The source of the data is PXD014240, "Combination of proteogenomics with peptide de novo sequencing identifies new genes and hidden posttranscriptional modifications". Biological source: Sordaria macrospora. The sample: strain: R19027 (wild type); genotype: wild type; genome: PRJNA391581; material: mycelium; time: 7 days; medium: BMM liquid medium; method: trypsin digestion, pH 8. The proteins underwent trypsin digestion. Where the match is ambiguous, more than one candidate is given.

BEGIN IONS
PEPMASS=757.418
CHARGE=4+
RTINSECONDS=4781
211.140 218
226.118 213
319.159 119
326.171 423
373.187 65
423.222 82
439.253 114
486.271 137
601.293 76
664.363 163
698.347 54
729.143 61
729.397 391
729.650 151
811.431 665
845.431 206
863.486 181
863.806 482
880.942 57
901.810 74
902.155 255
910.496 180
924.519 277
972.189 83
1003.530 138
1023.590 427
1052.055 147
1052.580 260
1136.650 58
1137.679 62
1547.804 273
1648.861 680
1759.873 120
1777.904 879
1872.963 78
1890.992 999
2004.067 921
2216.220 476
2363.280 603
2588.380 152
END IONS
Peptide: IPIDPQFLVLIETGKRPTYPAGTTVDGK
Confidence: fairly high
Other contenders: none
Mods: none
Calculated mass: 3025.6488 Da
Explained intensity: 77%
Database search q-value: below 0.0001
Protein: Cytosolic Fe-S cluster assembly factor CFD1 (SMACR_03158, A0A8S8ZU34)
Residues: 229-256
Protein's organism: Sordaria macrospora
Neutral mass: 3025.643 Da
Fragment annotation: {"319.159": "y3", "845.431": "y9", "423.222": "y9++", "1547.804": "y15", "1648.861": "y16", "1777.904": "y17", "1890.992": "y18", "2004.067": "y19", "1052.055": "y20++", "2216.220": "y21", "2363.280": "y22", "2588.380": "y24", "901.810": "y25+++", "729.143": "y27++++", "439.253": "b4", "664.363": "b6", "811.431": "b7", "924.519": "b8", "1023.590": "b9", "1136.650": "b10", "1759.873": "y17-H2O", "880.942": "y17-NH3++", "1872.963": "y18-H2O", "226.118": "int PQ", "326.171": "int PID", "373.187": "int PQF", "486.271": "int PQFL", "698.347": "int PIDPQF"}